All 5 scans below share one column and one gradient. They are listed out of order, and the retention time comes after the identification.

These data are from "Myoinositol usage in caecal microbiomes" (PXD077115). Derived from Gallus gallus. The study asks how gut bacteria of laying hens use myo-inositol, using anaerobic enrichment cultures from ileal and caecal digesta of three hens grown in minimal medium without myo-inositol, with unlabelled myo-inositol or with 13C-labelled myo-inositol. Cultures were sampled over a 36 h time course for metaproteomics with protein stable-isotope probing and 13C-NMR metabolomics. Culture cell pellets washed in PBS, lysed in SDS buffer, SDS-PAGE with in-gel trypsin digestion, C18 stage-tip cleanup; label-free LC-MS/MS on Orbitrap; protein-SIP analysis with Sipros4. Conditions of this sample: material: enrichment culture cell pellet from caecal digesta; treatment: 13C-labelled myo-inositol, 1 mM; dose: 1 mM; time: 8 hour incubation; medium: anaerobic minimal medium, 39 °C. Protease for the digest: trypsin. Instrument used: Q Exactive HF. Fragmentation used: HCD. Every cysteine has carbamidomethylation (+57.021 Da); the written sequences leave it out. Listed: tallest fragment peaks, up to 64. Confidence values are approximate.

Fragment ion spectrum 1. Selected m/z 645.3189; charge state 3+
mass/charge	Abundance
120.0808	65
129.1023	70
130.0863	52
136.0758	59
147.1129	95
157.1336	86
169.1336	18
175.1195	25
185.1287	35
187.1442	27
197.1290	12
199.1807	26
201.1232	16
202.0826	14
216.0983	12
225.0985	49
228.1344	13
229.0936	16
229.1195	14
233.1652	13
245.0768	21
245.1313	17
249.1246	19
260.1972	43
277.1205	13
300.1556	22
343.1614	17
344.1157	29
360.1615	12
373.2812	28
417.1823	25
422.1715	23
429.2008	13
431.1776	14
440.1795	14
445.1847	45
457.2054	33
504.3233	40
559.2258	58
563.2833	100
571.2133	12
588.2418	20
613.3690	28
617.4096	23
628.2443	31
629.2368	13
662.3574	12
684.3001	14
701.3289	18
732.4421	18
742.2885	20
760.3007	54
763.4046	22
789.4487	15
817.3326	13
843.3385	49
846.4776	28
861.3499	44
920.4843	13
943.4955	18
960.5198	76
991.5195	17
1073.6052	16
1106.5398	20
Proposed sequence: HSGYNSNTLNNDIMLIK
Certainty: 0.99
Matched peaks: y1 at 147.1129, y2 at 260.1972, y3 at 373.2812, y3^2 at 187.1442, y4 at 504.3233, y5 at 617.4096, y7 at 846.4776, y8 at 960.5198, y9 at 1073.6052, b2 at 225.0985, b4 at 445.1847, b5 at 559.2258, b7 at 760.3007, b8 at 861.3499, b8^2 at 431.1776, y1-H2O at 129.1023, y1-NH3 at 130.0863, y8-NH3 at 943.4955, b6-H2O at 628.2443, b6-NH3 at 629.2368, b7-H2O at 742.2885, b8-H2O at 843.3385, b8-H2O^2 at 422.1715, int. DI-CO at 201.1232, int. NS at 202.0826, int. NT at 216.0983, int. LN at 228.1344, int. NN at 229.0936, int. DI at 229.1195, int. IM at 245.1313, int. NDI at 343.1614, int. DIM at 360.1615, int. LNND at 457.2054, imm. Y at 136.0758
Recorded at 30.7 min

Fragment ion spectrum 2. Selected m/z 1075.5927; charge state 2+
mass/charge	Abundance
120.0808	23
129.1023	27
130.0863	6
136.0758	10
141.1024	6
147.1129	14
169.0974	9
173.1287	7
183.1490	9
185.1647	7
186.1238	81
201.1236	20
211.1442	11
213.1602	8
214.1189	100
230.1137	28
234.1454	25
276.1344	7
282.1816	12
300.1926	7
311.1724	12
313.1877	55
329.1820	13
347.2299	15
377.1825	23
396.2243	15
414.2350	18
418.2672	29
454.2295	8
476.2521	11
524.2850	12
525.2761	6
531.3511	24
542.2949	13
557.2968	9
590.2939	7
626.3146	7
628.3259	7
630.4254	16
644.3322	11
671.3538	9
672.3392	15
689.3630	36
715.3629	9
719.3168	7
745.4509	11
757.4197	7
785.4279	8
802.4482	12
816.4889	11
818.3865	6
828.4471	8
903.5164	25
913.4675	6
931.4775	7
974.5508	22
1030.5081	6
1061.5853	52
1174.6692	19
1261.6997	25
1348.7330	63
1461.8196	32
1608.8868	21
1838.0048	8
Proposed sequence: NVVTQFISSLSASADVLALSK
Certainty: 0.99
Matched peaks: y1 at 147.1129, y2 at 234.1454, y3 at 347.2299, y4 at 418.2672, y5 at 531.3511, y6 at 630.4254, y7 at 745.4509, y8 at 816.4889, y9 at 903.5164, y10 at 974.5508, y11 at 1061.5853, y12 at 1174.6692, y13 at 1261.6997, y14 at 1348.7330, y15 at 1461.8196, y16 at 1608.8868, y18 at 1838.0048, b2 at 214.1189, b3 at 313.1877, b4 at 414.2350, b5 at 542.2949, b6 at 689.3630, b7 at 802.4482, y1-H2O at 129.1023, y1-NH3 at 130.0863, b4-H2O at 396.2243, b5-H2O at 524.2850, b6-H2O at 671.3538, b6-NH3 at 672.3392, b7-NH3 at 785.4279, a2 at 186.1238, int. VT-CO at 173.1287, int. VL-CO at 185.1647, int. VT at 201.1236, int. VL at 213.1602, int. TQ at 230.1137, int. QF at 276.1344, int. VVT-H2O at 282.1816, int. VVT at 300.1926, int. VTQ-H2O at 311.1724, int. VTQ at 329.1820, int. TQF at 377.1825, int. VTQF at 476.2521, imm. F at 120.0808
Recorded at 52.9 min

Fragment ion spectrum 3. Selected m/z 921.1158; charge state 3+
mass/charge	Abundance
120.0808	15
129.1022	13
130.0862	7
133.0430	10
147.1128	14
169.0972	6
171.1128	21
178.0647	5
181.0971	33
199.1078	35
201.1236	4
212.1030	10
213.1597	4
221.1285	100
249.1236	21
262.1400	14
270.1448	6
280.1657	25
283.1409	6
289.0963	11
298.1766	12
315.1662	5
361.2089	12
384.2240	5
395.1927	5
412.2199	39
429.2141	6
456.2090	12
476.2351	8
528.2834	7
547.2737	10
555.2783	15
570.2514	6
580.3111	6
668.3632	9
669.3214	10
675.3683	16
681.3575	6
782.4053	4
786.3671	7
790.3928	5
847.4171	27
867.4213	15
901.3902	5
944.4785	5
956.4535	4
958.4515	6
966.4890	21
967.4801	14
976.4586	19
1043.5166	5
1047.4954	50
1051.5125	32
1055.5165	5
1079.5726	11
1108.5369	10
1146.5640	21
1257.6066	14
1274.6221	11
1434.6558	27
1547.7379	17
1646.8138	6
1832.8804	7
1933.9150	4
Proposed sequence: TFPTVNPATGEVICQVAEGDKADVDK
Certainty: 0.99
Matched peaks: y1 at 147.1128, y2 at 262.1400, y3 at 361.2089, y4 at 476.2351, y5 at 547.2737, y6 at 675.3683, y7 at 790.3928, y8 at 847.4171, y9 at 976.4586, y10 at 1047.4954, y11 at 1146.5640, y12 at 1274.6221, y13 at 1434.6558, y14 at 1547.7379, y15 at 1646.8138, y17 at 1832.8804, y18 at 1933.9150, y20^2 at 1051.5125, y21^2 at 1108.5369, b2 at 249.1236, y1-H2O at 129.1022, y1-NH3 at 130.0862, y9-H2O at 958.4515, y12-NH3 at 1257.6066, b4-H2O at 429.2141, b5-H2O at 528.2834, a2 at 221.1285, int. PA at 169.0972, int. VA at 171.1128, int. PT-H2O at 181.0971, int. PT at 199.1078, int. TV at 201.1236, int. NP at 212.1030, int. VI at 213.1597, int. PAT at 270.1448, int. PTV-H2O at 280.1657, int. NPA at 283.1409, int. CQ at 289.0963, int. PTV at 298.1766, int. TVN at 315.1662, int. PTVN at 412.2199, int. PATGE at 456.2090, int. PATGEV at 555.2783, int. PTVNPA at 580.3111, imm. F at 120.0808, imm. C(cam) at 133.0430
Recorded at 33.9 min

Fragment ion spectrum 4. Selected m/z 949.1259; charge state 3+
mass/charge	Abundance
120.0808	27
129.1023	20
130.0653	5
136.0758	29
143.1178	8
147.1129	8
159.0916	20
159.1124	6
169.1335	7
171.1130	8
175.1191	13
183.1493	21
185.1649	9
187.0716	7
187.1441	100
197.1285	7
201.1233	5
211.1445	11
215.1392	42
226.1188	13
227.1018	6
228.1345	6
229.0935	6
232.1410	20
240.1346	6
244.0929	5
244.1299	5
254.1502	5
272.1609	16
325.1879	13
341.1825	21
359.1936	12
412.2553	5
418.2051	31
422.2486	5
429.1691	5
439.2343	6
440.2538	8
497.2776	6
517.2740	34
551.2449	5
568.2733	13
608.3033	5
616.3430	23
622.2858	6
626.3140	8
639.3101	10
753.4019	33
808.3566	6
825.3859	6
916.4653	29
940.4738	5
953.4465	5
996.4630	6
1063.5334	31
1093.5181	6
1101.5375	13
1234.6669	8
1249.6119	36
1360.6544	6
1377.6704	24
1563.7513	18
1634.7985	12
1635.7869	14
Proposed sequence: TLGSVGEPINNEAWQWFYHVVGEGR
Certainty: 0.99
Matched peaks: y1 at 175.1191, y2 at 232.1410, y4 at 418.2051, y5 at 517.2740, y6 at 616.3430, y7 at 753.4019, y8 at 916.4653, y9 at 1063.5334, y10 at 1249.6119, y11 at 1377.6704, y12 at 1563.7513, y13 at 1634.7985, y16^2 at 996.4630, y18^2 at 1101.5375, b2 at 215.1392, b3 at 272.1609, b4 at 359.1936, y11-NH3 at 1360.6544, b2-H2O at 197.1285, b3-H2O at 254.1502, b4-H2O at 341.1825, b5-H2O at 440.2538, b6-H2O at 497.2776, b7-H2O at 626.3140, a2 at 187.1441, int. LG-CO at 143.1178, int. LG at 171.1130, int. PI-CO at 183.1493, int. GE at 187.0716, int. PI at 211.1445, int. GSV-H2O at 226.1188, int. EP at 227.1018, int. IN at 228.1345, int. NN at 229.0935, int. NE at 244.0929, int. GSV at 244.1299, int. PIN at 325.1879, int. PINN at 439.2343, int. PINNE at 568.2733, int. PINNEA at 639.3101, imm. F at 120.0808, imm. Y at 136.0758, imm. W at 159.0916
Recorded at 47.1 min

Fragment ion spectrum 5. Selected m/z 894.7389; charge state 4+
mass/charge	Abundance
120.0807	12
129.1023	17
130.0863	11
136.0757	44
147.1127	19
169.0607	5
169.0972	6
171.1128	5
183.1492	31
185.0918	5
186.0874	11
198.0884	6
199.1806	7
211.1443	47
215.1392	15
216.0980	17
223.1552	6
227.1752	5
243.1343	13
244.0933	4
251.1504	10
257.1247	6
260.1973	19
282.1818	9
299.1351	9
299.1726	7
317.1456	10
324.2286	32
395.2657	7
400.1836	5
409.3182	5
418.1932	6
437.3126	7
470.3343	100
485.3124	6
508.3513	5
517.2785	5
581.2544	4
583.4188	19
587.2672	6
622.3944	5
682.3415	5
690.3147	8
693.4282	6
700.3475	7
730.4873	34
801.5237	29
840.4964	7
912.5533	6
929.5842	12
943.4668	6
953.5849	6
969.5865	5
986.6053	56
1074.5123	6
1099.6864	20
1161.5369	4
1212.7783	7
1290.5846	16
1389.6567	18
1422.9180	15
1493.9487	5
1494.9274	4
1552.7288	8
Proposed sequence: LENETLKDMSEVYTTNTIAPLLLGQAFLPLLK
Certainty: 0.99
Matched peaks: y1 at 147.1127, y2 at 260.1973, y4 at 470.3343, y5 at 583.4188, y6 at 730.4873, y7 at 801.5237, y8 at 929.5842, y9 at 986.6053, y10 at 1099.6864, y11 at 1212.7783, y13 at 1422.9180, y14 at 1493.9487, b2 at 243.1343, b5 at 587.2672, b6 at 700.3475, b8 at 943.4668, b9 at 1074.5123, b10 at 1161.5369, b11 at 1290.5846, b12 at 1389.6567, b13 at 1552.7288, y1-H2O at 129.1023, y1-NH3 at 130.0863, y8-NH3 at 912.5533, y9-NH3 at 969.5865, b6-H2O at 682.3415, a2 at 215.1392, int. AP at 169.0972, int. LG at 171.1128, int. PL-CO at 183.1492, int. GQ at 186.0874, int. TN-H2O at 198.0884, int. LL-CO at 199.1806, int. PL at 211.1443, int. TN at 216.0980, int. LL at 227.1752, int. EN at 244.0933, int. GQA at 257.1247, int. IAP at 282.1818, int. TTN-H2O at 299.1351, int. LGQ at 299.1726, int. TTN at 317.1456, int. PLL at 324.2286, int. IAPL at 395.2657, int. TTNT at 418.1932, int. PLLL at 437.3126, int. PLLLGQ at 622.3944, imm. F at 120.0807, imm. Y at 136.0757
Recorded at 52.2 min